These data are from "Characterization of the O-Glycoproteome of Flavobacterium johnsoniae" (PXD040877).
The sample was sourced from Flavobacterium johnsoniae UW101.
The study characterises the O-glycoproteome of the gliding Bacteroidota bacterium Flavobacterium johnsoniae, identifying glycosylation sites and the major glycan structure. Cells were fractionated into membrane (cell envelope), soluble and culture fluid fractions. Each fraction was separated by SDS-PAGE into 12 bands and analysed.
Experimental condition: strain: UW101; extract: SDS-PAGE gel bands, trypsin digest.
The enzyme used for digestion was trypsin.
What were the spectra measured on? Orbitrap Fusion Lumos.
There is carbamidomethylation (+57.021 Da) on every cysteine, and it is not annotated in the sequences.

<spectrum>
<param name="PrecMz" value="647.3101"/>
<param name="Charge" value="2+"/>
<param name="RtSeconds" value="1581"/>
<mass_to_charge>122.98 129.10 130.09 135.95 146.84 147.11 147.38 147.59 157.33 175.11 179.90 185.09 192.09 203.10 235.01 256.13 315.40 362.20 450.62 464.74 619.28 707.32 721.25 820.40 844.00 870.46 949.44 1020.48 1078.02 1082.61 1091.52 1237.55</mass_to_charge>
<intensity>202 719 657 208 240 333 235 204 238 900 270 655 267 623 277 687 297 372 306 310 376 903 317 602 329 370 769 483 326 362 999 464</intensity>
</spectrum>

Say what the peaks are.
[(1091.52, "y11"), (707.32, "y7"), (175.11, "a2"), (949.44, "y9"), (129.10, "y1-18"), (256.13, "b3-18"), (130.09, "y1-17"), (185.09, "b2-18"), (203.10, "b2"), (820.40, "y8"), (1020.48, "y10"), (362.20, "y4"), (147.11, "y1")]

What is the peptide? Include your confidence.
TTAAELESETGGK
Match probability: 0.99

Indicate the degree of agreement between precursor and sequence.
Calculated m/z: 647.3121; error: -3.0 ppm.

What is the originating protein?
Short-chain dehydrogenase/reductase SDR (Fjoh_0010, A5FP17), residues 54 to 66.

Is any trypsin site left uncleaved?
No missed cleavages.

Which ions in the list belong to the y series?
y1, y4, y7, y8, y9, y10 and y11.